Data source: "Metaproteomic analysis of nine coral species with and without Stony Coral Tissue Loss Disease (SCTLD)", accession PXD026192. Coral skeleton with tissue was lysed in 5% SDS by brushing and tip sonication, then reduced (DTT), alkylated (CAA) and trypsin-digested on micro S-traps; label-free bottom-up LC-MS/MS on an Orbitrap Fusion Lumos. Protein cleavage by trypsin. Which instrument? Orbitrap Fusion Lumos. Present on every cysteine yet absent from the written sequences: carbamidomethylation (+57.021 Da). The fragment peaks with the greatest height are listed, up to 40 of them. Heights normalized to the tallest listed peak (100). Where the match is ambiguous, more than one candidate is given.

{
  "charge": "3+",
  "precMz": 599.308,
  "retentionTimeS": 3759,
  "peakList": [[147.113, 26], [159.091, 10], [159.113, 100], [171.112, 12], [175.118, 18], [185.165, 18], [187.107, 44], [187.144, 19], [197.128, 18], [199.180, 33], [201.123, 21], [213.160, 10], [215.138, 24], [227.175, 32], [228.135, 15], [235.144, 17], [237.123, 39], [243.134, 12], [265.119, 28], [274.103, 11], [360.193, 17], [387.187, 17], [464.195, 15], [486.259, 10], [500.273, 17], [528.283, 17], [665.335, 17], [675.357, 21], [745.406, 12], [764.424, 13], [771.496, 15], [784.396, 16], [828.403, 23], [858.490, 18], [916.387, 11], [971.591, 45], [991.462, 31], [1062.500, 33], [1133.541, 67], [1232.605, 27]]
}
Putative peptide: SVITYVAAYYHYFAK
ID confidence: 99%
Next best: none
Modifications: none
Share of listed intensity explained: 62%
Bonds covered: 9 of 14
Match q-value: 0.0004
Precursor neutral mass: 1794.902 Da
What each peak is:
- 147.113: y1
- 528.283: y4
- 665.335: y5
- 828.403: y6
- 991.462: y7
- 1062.500: y8
- 1133.541: y9
- 1232.605: y10
- 187.107: b2
- 201.123: y2-NH3
- 159.113: a2
- 171.112: int. VA
- 185.165: int. VI-CO
- 187.144: int. IT-CO
- 197.128: int. IT-H2O
- 213.160: int. VI
- 215.138: int. IT
- 237.123: int. TY-CO
- 265.119: int. TY
- 464.195: int. YYH